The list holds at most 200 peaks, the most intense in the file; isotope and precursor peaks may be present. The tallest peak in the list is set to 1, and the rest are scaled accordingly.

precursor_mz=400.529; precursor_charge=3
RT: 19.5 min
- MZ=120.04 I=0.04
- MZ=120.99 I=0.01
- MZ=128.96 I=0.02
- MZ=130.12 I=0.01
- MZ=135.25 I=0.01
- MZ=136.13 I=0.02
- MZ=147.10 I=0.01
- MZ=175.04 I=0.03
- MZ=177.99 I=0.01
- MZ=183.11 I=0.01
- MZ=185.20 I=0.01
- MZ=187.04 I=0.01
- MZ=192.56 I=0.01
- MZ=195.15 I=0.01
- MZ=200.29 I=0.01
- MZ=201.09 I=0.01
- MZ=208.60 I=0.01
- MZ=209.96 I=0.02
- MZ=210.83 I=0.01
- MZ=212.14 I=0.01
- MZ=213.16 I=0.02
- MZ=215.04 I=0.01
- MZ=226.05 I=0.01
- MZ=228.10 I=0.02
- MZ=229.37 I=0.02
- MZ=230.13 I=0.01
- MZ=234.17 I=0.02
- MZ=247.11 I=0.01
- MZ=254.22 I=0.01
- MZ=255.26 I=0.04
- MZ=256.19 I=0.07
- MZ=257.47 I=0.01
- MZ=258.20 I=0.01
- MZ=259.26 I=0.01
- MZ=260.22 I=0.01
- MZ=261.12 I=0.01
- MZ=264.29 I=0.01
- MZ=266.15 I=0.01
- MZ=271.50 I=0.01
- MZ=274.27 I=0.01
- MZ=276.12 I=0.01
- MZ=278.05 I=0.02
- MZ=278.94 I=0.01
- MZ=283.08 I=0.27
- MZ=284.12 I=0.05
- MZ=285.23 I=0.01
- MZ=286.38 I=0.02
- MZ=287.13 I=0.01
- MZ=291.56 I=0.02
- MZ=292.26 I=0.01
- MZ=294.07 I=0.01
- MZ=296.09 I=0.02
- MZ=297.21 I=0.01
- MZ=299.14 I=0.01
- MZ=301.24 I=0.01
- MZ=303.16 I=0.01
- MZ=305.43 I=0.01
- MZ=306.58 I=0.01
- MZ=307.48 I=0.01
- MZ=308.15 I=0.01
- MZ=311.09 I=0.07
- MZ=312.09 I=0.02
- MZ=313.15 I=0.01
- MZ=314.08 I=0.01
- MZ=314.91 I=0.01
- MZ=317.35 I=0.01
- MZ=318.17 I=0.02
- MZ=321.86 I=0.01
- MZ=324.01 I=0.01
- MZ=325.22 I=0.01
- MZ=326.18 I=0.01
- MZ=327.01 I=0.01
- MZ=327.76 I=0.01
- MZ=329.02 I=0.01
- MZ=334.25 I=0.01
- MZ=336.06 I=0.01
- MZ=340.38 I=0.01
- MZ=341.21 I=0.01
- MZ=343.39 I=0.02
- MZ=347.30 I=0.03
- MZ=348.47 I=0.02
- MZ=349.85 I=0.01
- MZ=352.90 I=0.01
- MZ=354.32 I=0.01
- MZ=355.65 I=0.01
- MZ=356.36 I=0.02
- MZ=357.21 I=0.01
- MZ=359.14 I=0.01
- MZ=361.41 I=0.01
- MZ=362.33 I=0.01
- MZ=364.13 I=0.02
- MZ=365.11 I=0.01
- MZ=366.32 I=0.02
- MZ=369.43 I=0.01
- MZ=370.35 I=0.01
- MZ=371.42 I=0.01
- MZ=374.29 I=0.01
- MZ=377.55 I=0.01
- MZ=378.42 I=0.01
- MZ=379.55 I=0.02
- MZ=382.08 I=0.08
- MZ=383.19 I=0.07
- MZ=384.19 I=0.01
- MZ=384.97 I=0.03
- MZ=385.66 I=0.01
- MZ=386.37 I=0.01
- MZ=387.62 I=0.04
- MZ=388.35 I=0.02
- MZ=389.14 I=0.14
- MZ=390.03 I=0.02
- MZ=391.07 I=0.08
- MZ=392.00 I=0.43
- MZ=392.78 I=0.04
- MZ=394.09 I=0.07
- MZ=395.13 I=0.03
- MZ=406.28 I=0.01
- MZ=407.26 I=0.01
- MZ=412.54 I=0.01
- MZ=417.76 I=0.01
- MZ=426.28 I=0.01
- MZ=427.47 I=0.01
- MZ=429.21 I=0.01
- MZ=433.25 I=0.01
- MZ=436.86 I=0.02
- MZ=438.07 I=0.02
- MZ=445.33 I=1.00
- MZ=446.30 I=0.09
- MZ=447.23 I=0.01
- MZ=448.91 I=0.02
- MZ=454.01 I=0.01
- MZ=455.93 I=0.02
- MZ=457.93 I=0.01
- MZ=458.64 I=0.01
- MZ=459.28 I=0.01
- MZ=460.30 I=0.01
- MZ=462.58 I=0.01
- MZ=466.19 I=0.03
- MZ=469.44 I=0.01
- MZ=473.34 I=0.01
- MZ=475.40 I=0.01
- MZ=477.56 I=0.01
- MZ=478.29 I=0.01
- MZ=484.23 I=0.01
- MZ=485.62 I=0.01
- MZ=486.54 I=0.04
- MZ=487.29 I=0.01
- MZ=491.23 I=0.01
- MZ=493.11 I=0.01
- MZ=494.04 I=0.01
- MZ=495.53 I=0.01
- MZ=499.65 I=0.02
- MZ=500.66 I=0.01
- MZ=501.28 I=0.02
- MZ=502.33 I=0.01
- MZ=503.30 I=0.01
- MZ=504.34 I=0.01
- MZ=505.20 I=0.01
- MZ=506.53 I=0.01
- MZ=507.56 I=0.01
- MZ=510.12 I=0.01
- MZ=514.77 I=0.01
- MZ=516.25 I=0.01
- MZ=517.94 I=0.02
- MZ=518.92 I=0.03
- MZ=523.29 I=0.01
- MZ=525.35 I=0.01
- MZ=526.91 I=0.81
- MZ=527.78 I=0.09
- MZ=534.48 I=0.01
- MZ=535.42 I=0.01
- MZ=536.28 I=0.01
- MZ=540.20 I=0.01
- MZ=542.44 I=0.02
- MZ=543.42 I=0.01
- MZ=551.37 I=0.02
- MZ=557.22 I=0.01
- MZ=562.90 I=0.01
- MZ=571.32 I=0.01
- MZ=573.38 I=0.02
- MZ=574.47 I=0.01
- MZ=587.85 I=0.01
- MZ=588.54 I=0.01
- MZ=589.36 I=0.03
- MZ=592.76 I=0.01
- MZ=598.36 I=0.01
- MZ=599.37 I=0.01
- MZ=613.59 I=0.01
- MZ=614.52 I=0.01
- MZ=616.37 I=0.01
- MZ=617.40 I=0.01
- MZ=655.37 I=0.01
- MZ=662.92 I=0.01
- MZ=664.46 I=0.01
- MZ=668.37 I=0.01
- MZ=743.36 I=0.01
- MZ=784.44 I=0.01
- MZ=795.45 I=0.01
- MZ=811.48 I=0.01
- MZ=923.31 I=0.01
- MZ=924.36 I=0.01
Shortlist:
#1 FYDRNDIEK, 99%
Modified residues: none
Formula: C53H78N14O18
Calculated monoisotopic mass: 1198.5619 Da
Matched intensity: 38%
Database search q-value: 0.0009
Measured neutral mass: 1198.565 Da
Order not fixed by the main ion series: R4-D6, I7-K9
Assigned peaks: 311.09 b2; 387.62 y6^2; 389.14 y3; 390.03 y3 M+1; 445.33 y7^2; 526.91 y8^2

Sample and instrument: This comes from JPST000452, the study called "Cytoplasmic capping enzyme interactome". The sample under study is from Homo sapiens. Sample details: treatment: bait cytoplasmic capping enzyme. Digest: trypsin. Tandem mass spectra were obtained on LTQ Orbitrap Elite. Fragments were measured at unit resolution, so match them within 0.5 m/z.